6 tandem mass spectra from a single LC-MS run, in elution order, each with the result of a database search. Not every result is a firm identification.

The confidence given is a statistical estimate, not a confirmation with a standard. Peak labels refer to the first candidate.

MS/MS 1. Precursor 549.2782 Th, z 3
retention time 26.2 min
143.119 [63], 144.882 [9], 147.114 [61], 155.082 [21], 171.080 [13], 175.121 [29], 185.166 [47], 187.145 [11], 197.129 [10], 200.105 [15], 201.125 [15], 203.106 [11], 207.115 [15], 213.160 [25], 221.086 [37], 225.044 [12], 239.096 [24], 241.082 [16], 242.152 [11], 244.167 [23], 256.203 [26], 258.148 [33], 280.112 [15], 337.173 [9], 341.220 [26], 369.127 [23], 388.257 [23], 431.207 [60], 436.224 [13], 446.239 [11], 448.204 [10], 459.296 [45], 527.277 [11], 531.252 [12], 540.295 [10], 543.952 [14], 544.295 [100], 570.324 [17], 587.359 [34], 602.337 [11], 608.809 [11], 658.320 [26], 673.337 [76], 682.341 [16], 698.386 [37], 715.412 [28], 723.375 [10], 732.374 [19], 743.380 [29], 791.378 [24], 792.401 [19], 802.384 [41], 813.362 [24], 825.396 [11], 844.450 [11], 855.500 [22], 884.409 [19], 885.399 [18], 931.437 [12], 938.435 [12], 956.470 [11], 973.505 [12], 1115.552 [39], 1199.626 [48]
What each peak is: y1 at 147.114, y3 at 388.257, y4 at 459.296, y5 at 587.359, y6 at 715.412, y7 at 844.450, y8 at 973.505, b3 at 431.207, b4 at 544.295, b5 at 673.337, b5^2 at 337.173, b6 at 802.384, b7 at 931.437, y2-NH3 at 258.148, y5-NH3 at 570.324, y6-NH3 at 698.386, y8-NH3 at 956.470, b4-NH3 at 527.277
Proposed peptide: C(+57.02)K(+14.02)QLEEEQQALQK, probability 85%
Explained intensity: 40%
Backbone bonds with an ion: 9 of 12
Source protein: Tropomyosin beta chain (TPM2, P07951)
Taxon: Homo sapiens

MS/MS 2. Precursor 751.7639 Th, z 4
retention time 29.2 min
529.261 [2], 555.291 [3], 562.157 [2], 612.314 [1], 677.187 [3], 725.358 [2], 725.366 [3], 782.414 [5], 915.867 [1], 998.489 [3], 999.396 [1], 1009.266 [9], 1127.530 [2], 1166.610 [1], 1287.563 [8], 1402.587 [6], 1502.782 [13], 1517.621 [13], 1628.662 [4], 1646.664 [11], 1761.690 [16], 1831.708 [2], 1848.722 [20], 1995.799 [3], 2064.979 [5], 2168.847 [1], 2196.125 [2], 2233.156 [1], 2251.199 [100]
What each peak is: y4 at 529.261, y6 at 782.414, y8 at 998.489, y9 at 1127.530, y10 at 1287.563, y11 at 1402.587, y12 at 1517.621, y13 at 1646.664, y14 at 1761.690, y15 at 1848.722, y16 at 1995.799, b5 at 562.157, b6 at 677.187, b9 at 1009.266, y13-H2O at 1628.662, y15-NH3 at 1831.708, y15-H2O^2 at 915.867
Proposed peptide: C(+57.02)N(+0.98)GDNDC(+57.02)GDFSDEDDC(+57.02)ESEPRPPC(+57.02)R, probability 75%; C(+57.02)NGDN(+0.98)DC(+57.02)GDFSDEDDC(+57.02)ESEPRPPC(+57.02)R, probability 20%
Source protein: Complement component C9 (C9, P02748)
Taxon: Homo sapiens

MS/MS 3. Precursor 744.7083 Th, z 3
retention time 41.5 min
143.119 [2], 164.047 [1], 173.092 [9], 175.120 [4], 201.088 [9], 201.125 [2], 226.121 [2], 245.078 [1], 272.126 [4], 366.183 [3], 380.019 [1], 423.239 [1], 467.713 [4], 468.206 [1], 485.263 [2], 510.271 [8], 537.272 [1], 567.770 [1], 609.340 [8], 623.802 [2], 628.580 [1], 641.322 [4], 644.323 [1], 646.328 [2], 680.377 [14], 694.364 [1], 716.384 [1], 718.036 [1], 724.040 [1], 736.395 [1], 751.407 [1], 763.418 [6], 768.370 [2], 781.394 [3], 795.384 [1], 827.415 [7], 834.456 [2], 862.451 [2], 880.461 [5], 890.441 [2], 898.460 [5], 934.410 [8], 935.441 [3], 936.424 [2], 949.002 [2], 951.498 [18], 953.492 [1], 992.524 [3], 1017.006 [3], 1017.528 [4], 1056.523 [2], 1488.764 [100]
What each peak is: y1 at 175.120, y3 at 423.239, y4 at 510.271, y5 at 609.340, y6 at 680.377, y7 at 827.415, y8 at 898.460, y10 at 1056.523, y12^2 at 641.322, b2 at 201.088, b3 at 272.126, b7 at 781.394, b8 at 880.461, b9 at 951.498, y7-CH4SO at 763.418, y8-CH4SO at 834.456, y10-CH4SO at 992.524, b8-H2O at 862.451, b14-H2O^2 at 694.364, b15-CH4SO at 1488.764, b15-NH3^2 at 768.370, a2 at 173.092
Proposed peptide: AEATTLH(+57.02)VAPQGTAM(+15.99)AVSTFR, probability 60%

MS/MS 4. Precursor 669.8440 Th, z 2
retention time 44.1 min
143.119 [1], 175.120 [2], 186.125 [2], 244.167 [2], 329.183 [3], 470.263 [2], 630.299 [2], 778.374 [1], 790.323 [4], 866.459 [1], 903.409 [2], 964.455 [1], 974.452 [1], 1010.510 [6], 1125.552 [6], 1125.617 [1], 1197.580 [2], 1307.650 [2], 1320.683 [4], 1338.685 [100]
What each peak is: y1 at 175.120, y7 at 866.459, y9 at 1010.510, y10 at 1125.552, b3 at 329.183, b8 at 778.374, b9 at 964.455, parent at 1338.685
Proposed peptide: K(+14.02)ADGSYAAWLSR, probability 40%

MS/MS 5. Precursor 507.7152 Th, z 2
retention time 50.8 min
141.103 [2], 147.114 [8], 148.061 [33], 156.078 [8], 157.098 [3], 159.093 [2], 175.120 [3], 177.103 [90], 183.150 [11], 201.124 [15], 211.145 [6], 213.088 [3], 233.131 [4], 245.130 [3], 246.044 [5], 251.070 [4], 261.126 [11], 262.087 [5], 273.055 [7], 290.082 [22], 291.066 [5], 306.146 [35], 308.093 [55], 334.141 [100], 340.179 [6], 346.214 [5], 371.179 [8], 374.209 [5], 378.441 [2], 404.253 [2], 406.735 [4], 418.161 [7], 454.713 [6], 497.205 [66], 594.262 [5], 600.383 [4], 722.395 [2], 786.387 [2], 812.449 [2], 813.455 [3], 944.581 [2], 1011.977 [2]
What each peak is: y1 at 148.061, y2 at 308.093, b2 at 334.141, b3 at 497.205, b4 at 594.262, y2-H2O at 290.082, a1 at 177.103, a2 at 306.146, internal PI-CO at 183.150, internal PI at 211.145, internal YP-CO at 233.131, internal YP at 261.126, internal PIC(+57.02) at 371.179, internal YPI at 374.209
Proposed peptide: (+57.02)-FEYPIC(+57.02)E, probability 70%

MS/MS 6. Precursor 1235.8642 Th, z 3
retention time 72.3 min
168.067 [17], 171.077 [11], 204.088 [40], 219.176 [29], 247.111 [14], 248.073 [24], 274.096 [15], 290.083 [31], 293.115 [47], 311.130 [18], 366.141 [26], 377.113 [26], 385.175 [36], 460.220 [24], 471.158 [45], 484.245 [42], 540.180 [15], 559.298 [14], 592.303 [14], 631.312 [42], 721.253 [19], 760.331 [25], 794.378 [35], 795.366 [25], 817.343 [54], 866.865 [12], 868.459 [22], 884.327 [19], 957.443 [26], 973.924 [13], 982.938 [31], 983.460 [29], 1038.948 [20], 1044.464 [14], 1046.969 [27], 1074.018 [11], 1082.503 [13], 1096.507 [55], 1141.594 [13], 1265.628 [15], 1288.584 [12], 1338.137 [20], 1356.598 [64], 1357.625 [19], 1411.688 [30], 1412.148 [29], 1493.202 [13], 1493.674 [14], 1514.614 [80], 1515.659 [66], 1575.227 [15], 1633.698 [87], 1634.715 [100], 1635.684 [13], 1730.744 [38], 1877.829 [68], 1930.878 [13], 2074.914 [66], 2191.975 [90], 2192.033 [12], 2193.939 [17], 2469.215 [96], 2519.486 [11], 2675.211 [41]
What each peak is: y2 at 311.130, y3 at 471.158, y5 at 721.253, y6 at 884.327, y12 at 1514.614, b5 at 592.303, b7 at 868.459, b8 at 983.460, b11 at 1356.598, b12^2 at 760.331, b13 at 1633.698, b13^2 at 817.343, b14 at 1730.744, b15 at 1877.829, b16^2 at 982.938, b17^2 at 1046.969, b18 at 2191.975, b18^2 at 1096.507, b22^2 at 1288.584, b23 at 2675.211, b23^2 at 1338.137, b25^2 at 1493.202, y2-H2O at 293.115, y4-H2O at 540.180, b16-H2O^2 at 973.924, b17-H2O at 2074.914, internal SC(+57.02) at 248.073, internal C(+57.02)E at 290.083, internal SC(+57.02)E at 377.113, internal PTGE at 385.175, internal PFSQ at 460.220, internal PTGEV at 484.245, internal PTGEVF at 631.312, b13 iso1 at 1634.715
Proposed peptide: IHHGFLYDEEDYNPFSQVPTGEVFYYSC(+57.02)EY, probability 99%
Explained intensity: 66%
Backbone bonds with an ion: 17 of 29
Source protein: Complement factor H-related protein 5 (CFHR5, Q9BXR6)
Taxon: Homo sapiens

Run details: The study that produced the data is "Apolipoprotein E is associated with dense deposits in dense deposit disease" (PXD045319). Organism: Homo sapiens. The protease used was trypsin.